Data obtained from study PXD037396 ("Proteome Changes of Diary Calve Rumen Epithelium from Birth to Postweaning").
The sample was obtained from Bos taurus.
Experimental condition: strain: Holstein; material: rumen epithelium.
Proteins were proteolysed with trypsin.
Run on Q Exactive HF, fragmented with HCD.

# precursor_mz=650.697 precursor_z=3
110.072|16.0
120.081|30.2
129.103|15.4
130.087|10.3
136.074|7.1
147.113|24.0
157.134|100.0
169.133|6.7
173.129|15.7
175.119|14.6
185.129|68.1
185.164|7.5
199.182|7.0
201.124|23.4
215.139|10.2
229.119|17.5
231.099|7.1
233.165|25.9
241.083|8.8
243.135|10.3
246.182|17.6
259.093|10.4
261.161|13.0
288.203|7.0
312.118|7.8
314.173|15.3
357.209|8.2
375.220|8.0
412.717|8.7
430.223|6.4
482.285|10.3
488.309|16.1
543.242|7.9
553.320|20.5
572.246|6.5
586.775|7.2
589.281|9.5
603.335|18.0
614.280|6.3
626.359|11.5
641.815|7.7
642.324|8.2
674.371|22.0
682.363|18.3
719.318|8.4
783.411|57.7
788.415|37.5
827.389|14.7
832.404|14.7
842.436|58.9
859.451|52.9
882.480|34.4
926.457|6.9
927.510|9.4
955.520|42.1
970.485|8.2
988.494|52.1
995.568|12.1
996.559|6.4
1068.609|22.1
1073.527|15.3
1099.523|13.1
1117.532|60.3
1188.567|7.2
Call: RQEVISELLVTEAAHVR
ID confidence: high
Not ruled out: none close
Formula: C84H144N26O27
Calculated mass: 1949.0694 Da
Share of listed intensity explained: 27%
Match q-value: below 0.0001
Organism: Bos taurus
Precursor neutral mass: 1949.069 Da
Order not shown by the fragments: R1-I5, S6-E7, A14-V16
Peak assignments: immonium H 110.072, y1 175.119, b7-H2O++ 412.717, y4 482.285, y5 553.320, b5 626.359, y6 682.363, y7 783.411, b7 842.436, y8 882.480, b8 955.520, y9 995.568, b9 1068.609